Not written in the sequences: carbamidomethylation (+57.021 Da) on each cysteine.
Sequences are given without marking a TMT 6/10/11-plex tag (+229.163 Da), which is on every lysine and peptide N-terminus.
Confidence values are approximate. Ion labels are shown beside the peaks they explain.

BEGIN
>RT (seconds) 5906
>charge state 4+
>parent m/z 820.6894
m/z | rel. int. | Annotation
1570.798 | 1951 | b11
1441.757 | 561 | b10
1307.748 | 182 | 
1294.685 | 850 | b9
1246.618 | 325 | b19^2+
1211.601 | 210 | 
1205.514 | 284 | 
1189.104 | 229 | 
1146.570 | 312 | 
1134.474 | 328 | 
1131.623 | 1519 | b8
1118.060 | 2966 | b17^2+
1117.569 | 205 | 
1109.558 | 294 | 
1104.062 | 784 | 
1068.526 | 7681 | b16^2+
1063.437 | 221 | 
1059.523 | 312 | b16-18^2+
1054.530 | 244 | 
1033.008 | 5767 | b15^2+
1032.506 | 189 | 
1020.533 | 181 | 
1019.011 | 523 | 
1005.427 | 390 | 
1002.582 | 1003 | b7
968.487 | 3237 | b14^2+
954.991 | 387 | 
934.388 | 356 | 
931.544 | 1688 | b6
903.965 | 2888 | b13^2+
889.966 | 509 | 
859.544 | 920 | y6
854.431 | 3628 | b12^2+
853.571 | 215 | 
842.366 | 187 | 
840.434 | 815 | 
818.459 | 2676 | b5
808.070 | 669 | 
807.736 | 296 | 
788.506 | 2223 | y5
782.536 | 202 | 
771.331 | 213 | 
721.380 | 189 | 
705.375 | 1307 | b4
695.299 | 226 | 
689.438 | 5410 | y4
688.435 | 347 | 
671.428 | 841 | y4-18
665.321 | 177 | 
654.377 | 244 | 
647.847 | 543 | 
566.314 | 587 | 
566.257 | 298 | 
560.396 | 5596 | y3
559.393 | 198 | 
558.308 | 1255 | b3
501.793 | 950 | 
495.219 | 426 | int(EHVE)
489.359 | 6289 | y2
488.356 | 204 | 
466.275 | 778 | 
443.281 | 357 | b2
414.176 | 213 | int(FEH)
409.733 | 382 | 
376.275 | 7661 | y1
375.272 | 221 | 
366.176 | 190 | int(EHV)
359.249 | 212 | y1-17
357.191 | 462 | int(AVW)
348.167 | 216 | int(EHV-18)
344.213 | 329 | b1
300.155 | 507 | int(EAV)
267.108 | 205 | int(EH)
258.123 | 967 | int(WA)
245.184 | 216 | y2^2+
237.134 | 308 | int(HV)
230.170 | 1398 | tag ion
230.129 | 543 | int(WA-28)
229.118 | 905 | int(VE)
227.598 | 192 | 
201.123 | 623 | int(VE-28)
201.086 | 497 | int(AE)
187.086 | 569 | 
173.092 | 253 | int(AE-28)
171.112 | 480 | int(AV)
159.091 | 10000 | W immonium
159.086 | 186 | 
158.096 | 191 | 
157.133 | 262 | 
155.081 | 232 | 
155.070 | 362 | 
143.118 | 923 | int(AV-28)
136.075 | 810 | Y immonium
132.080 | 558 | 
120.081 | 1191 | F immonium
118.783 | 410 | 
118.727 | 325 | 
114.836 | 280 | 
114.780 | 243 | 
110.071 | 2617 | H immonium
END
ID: NVDFLIAEYFEHVEEAVWAVEALK
Certainty: confident
Molecular formula: C149[13C]8H233N31[15N]2O43
Cleavages seen: 23 of 23
Protein match: Betaine--homocysteine S-methyltransferase 1 (Bhmt, O35490)
Protein's organism: Mus musculus
Residues the ladder does not order: none

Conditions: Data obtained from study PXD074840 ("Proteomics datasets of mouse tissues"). The sample analysed here came from Mus musculus. Experimental condition: strain: C57BL/6N; sex: male and female mixed in TMT set. Digestion was done with trypsin. Acquisition: HCD on Orbitrap Exploris 240.